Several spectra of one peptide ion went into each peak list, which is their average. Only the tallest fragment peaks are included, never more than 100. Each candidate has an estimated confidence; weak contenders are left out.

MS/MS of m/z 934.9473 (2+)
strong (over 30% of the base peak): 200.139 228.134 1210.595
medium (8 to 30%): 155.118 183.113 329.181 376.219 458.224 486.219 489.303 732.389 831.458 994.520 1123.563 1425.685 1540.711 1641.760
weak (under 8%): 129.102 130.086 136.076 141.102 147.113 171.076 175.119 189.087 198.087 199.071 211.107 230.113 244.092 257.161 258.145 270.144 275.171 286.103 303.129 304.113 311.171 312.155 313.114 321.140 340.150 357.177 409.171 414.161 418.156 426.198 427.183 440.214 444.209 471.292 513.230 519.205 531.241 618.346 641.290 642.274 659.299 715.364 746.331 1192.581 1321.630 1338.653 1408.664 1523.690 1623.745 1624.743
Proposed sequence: NITDSQSEYVNELTQK, high
Modifications: none | Molecular formula: C78H125N21O32 | Explained intensity: 87% | From protein: Threonine--tRNA ligase (thrS, P0A8M3) | Residues the ladder does not order: N1-I2
Annotation: y1-H2O (129.102) | y1-NH3 (130.086) | immonium Y (136.076) | y1 (147.113) | a2 (200.139) | b2-NH3 (211.107) | b2 (228.134) | internal TQ (230.113) | internal NE (244.092) | y2-H2O (257.161) | y2-NH3 (258.145) | y2 (275.171) | internal TDS-H2O (286.103) | internal SQS (303.129) | internal TDS (304.113) | b3-H2O (311.171) | b3-NH3 (312.155) | b3 (329.181) | internal NEL (357.177) | y3 (376.219) | internal DSQS (418.156) | b4-H2O (426.198) | b4-NH3 (427.183) | b4 (444.209) | internal NELT (458.224) | y4-H2O (471.292) | y4 (489.303) | b5-H2O (513.230) | b5 (531.241) | y5 (618.346) | b6-H2O (641.290) | b6-NH3 (642.274) | b6 (659.299) | y6-NH3 (715.364) | y6 (732.389) | b7 (746.331) | y7 (831.458) | y8 (994.520) | y9 (1123.563) | y10-H2O (1192.581) | y10 (1210.595) | y11-NH3 (1321.630) | y11 (1338.653) | y12-NH3 (1408.664) | y12 (1425.685) | y13-NH3 (1523.690) | y13 (1540.711) | y14-H2O (1623.745) | y14-NH3 (1624.743) | y14 (1641.760)

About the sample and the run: Sampled organism(s): Escherichia coli. The peptide ions were fragmented by HCD.